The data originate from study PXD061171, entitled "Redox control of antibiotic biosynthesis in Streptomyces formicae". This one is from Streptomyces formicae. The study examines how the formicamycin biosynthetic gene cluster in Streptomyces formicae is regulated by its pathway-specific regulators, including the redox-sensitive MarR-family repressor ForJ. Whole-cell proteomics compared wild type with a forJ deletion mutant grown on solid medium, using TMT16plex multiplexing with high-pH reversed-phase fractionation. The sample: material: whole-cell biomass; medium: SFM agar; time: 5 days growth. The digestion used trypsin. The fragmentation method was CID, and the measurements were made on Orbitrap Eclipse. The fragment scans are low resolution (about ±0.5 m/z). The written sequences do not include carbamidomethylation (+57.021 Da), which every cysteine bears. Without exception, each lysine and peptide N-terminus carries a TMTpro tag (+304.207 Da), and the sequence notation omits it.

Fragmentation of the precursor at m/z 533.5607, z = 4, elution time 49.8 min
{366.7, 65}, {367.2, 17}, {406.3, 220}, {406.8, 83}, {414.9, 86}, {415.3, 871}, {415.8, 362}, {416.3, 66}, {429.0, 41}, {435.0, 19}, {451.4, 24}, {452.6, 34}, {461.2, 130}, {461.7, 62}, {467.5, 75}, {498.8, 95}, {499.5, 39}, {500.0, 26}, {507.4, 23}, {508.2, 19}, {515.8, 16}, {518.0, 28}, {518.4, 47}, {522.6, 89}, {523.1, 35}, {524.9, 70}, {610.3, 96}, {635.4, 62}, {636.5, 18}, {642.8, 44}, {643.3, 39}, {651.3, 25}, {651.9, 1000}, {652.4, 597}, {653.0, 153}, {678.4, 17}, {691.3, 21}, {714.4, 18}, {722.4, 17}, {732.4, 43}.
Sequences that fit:
1. KADDYTPPPSK, 90%
Chemical formula: C78[13C]21H158N16[15N]6O28 | Calculated monoisotopic mass: 2130.2143 Da | Mass error: -0.3 ppm | Matched intensity: 47% | Backbone bonds with an ion: 4 of 10 | Protein: Cell division protein CrgA (crgA, A0A291QBM8) | Residues: 9-19 | Protein's organism: Streptomyces formicae
Ions assigned: {"y1": 451.4, "y3": 635.4, "y4": 732.4, "y5(2+)": 415.3, "b6(2+)": 651.9, "y5-18(2+)": 406.3, "y3 isotope": 636.5}